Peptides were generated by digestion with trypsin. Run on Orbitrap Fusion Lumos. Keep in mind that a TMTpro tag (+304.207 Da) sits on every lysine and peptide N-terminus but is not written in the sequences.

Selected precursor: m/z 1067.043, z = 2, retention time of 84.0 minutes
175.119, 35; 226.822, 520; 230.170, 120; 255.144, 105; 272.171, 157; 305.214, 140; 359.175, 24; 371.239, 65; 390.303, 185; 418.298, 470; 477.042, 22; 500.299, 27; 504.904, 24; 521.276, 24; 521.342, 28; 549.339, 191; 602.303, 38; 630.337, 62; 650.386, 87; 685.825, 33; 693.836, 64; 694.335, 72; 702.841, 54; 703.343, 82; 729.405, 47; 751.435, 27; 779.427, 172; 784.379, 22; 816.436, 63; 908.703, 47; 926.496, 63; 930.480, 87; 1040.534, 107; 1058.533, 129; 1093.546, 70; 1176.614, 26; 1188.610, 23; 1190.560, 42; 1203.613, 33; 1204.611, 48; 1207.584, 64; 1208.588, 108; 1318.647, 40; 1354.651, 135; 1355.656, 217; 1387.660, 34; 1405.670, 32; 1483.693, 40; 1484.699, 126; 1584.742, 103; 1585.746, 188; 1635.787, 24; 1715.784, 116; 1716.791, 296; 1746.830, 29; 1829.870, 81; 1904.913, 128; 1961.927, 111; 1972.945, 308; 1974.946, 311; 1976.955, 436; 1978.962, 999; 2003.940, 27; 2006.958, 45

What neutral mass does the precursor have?
The expression (m/z − 1.00728) × 2 evaluates to 2132.071 Da.

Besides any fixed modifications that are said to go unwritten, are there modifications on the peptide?
No modifications to list.

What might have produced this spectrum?
  LMTEFNYNSVMQVPR, 0.99

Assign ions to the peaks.
418.30 → b1
1355.66 → y11 isotope
549.34 → b2
1585.75 → y13 isotope
390.30 → a1
779.43 → b4
272.17 → y2
305.21 → intact tag
1354.65 → y11
1058.53 → parent-NH3++
1715.78 → y14
1040.53 → b6
255.14 → y2-NH3
1584.74 → y13
650.39 → b3
930.48 → y8
1093.55 → y9
371.24 → y3
1207.58 → y10
926.50 → b5
816.44 → y7
630.34 → y5
729.41 → y6
1190.56 → y10-NH3
1483.69 → y12
175.12 → y1
1387.66 → b9-NH3
521.34 → a2
751.44 → a4
359.18 → internal-VMQ